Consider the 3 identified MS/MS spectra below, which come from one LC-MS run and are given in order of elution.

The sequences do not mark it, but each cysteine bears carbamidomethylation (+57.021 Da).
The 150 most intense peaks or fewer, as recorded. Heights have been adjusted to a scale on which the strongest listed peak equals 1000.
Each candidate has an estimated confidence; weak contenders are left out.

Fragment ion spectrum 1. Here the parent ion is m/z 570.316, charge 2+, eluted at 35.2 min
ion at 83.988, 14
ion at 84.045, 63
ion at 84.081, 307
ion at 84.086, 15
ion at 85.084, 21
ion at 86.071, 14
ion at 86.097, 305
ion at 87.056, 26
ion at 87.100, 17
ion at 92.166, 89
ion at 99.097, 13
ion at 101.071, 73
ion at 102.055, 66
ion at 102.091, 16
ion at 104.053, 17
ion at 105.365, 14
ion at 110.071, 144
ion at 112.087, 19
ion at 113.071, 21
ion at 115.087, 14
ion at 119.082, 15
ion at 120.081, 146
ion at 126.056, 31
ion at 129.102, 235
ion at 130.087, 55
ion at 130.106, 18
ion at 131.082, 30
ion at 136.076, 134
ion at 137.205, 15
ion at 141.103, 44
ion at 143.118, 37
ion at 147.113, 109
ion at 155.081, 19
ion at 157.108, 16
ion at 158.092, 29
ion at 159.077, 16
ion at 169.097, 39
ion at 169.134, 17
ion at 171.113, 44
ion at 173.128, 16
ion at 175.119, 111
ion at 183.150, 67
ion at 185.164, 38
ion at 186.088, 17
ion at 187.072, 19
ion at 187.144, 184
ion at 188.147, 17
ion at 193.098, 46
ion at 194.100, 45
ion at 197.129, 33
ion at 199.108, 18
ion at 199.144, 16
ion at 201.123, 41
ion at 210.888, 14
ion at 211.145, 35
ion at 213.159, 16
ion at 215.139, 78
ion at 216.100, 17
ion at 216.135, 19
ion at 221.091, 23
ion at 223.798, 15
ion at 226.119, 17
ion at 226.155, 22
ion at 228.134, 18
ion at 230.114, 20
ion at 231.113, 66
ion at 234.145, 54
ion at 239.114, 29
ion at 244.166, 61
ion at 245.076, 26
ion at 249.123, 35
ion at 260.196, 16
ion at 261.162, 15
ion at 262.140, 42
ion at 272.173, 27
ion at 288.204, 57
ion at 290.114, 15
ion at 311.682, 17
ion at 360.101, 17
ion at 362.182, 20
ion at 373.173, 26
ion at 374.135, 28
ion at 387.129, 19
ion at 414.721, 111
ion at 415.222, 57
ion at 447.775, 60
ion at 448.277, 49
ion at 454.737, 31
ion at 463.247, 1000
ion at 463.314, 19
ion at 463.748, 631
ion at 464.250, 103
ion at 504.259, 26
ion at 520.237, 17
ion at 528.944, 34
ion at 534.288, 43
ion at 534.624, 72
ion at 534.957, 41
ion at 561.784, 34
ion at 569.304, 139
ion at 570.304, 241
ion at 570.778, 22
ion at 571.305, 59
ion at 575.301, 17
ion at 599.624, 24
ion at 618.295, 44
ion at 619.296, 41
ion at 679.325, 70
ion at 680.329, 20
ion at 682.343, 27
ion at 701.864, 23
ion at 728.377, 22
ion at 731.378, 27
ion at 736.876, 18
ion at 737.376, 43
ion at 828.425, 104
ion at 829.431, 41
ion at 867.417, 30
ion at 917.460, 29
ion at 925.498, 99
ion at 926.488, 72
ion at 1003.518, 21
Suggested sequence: TLPPLNGGQSR
P(correct): 99%
Could also be: n/a
Peak identities: y1 = 175.119; y5 = 504.259; y6 = 618.295; y7 = 731.378; y8 = 828.425; y8(2+) = 414.721; y9 = 925.498; y9(2+) = 463.247; b2 = 215.139; y1-18 = 157.108; y1-17 = 158.092; y9-17(2+) = 454.737; b2-18 = 197.129; a2 = 187.144; immonium Q-17 = 84.045; immonium L/I = 86.097; immonium N = 87.056; immonium Q = 101.071; immonium R-17 = 112.087; immonium L/I 13C = 87.100; a2 13C = 188.147; y8(2+) 13C = 415.222; y9(2+) 13C = 463.748; y9(2+) 13C2 = 464.250; y8 13C = 829.431

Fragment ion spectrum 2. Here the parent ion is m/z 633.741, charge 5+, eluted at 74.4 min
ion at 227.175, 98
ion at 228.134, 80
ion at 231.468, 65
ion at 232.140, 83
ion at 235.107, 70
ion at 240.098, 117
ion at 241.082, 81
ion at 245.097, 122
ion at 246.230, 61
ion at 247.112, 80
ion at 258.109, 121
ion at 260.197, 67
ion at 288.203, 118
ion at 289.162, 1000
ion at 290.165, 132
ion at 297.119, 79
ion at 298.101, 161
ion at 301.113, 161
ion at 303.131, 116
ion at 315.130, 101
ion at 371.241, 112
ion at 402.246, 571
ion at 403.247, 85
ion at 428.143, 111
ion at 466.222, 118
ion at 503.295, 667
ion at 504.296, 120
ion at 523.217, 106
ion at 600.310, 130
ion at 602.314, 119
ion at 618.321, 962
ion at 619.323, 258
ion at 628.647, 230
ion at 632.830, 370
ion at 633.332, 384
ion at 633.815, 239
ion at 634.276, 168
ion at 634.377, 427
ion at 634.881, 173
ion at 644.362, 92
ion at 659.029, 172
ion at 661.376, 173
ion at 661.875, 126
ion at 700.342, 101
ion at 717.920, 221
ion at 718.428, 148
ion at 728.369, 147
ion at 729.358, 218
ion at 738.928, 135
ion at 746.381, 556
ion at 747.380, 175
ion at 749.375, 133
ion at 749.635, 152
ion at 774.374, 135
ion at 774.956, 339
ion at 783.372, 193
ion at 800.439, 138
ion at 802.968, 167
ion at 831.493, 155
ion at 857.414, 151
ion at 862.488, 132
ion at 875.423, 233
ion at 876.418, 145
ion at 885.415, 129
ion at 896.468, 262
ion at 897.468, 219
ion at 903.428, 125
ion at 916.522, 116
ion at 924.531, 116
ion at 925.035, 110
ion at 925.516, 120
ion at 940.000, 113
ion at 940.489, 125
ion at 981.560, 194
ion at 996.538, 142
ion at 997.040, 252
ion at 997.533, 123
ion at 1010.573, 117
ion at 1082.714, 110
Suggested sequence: GSGENLAAWHPIKPHGILILGQEQDTLGGR
P(correct): 90%
Could also be: n/a
Peak identities: y2 = 232.140; y3 = 289.162; y4 = 402.246; y5 = 503.295; y6 = 618.321; y7 = 746.381; y8 = 875.423; b18(2+) = 940.000; b19(2+) = 996.538; y6-18 = 600.310; y7-18 = 728.369; y7-17 = 729.358; y8-18 = 857.414; b5-17 = 428.143; internal IL = 227.175; internal NL = 228.134; internal QE-18 = 240.098; internal QE = 258.109; internal GQE-18 = 297.119; internal GEN = 301.113; internal GQE = 315.130; internal AAWH = 466.222; y3 13C = 290.165; y4 13C = 403.247; y5 13C = 504.296; y6 13C = 619.323; y7 13C = 747.380; b19(2+) 13C = 997.040

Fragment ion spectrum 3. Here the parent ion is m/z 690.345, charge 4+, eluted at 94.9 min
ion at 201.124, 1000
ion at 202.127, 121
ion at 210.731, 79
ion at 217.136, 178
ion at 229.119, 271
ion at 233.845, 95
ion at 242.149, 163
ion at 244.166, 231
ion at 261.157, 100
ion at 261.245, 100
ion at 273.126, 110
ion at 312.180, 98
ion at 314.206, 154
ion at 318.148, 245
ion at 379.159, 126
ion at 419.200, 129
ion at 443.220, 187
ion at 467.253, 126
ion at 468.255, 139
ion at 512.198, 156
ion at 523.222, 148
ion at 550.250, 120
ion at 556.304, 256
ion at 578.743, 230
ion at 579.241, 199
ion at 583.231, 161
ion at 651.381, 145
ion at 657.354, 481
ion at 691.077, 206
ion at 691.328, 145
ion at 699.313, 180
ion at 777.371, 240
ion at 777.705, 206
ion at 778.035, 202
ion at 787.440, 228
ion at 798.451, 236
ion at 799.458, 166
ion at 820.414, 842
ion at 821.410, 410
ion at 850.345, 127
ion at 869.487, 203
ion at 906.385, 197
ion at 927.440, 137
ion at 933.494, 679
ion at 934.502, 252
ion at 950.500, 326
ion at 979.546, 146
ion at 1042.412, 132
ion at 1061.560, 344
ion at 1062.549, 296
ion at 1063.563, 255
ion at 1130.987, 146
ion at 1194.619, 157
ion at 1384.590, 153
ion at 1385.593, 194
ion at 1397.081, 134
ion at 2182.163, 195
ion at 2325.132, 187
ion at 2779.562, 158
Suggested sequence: SLLDPSPHMYEDAQLQIYTLMHR
P(correct): 99%
Could also be: n/a
Peak identities: y2 = 312.180; y3 = 443.220; y4 = 556.304; y5 = 657.354; y6 = 820.414; y7 = 933.494; y7(2+) = 467.253; y8 = 1061.560; y19(3+) = 777.371; b2 = 201.124; b3 = 314.206; b12 = 1385.593; internal LD = 229.119; internal QL = 242.149; b2 13C = 202.127; y19(3+) 13C = 777.705; y19(3+) 13C2 = 778.035; y6 13C = 821.410; y7 13C = 934.502

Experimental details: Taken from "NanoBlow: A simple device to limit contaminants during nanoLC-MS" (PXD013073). This one is from Mus musculus. Proteolysis was carried out with trypsin. For these measurements the instrument was Q Exactive and fragmentation was done by HCD.